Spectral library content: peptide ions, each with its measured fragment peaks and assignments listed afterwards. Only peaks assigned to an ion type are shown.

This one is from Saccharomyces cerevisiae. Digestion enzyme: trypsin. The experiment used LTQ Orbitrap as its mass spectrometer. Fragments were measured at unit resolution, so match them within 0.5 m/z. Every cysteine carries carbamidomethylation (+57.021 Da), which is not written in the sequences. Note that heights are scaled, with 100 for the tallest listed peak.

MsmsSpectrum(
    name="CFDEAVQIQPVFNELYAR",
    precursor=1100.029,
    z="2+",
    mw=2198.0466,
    mz_array=[1236.78, 1477.88, 1074.54, 1349.79, 722.52, 1434.70, 1577.02, 946.32, 912.59, 409.38],
    intensity_array=[100, 69, 54, 44, 20, 17, 17, 17, 17, 15],
    annotation=["y10", "y12", "b9-NH3", "y11", "b6", "b12", "y13", "b8-NH3 or y16²⁺", "y7", "y3"]
)
Certainty: 0.99